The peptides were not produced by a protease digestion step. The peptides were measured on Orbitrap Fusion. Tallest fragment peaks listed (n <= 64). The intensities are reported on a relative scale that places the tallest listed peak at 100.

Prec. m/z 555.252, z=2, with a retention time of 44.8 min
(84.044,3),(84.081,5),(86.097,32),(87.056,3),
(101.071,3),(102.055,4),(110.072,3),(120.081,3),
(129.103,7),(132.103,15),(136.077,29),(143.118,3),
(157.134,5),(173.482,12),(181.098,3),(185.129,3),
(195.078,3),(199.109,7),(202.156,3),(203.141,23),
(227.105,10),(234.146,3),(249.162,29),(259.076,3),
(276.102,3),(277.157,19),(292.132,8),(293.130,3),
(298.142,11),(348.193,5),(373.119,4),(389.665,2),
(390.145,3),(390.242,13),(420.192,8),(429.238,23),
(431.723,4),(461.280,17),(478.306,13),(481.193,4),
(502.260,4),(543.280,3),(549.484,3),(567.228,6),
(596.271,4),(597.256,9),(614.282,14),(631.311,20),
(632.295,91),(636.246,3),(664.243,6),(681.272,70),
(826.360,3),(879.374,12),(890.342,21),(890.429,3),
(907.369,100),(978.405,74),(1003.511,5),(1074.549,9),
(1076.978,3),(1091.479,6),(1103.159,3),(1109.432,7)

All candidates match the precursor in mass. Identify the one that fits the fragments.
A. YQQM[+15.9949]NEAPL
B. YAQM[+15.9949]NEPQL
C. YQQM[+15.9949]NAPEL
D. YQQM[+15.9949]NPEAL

Option D. Matched fragment ions of the b and y series: 8 for A, 2 for B, 8 for C and 10 for D.

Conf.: almost certain, 99%
Peak labels:
- Imm-E-H2O, 84.044
- Imm-L/I, 86.097
- Imm-N, 87.056
- Imm-Q, 101.071
- Imm-E, 102.055
- y1+, 132.103
- Imm-Y, 136.077
- y2-H2O+, 185.129
- int. PE-CO, 199.109
- y2+, 203.141
- int. PE, 227.105
- int. QM[+15.9949], 276.102
- b2+, 292.132
- int. PEA, 298.142
- int. QM[+15.9949]N, 390.145
- b3+, 420.192
- y4+, 429.238
- y5+, 543.280
- b4+, 567.228
- b5-NH3+, 664.243
- b5+, 681.272
- a7+, 879.374
- b7-NH3+, 890.342
- b7+, 907.369
- b8+, 978.405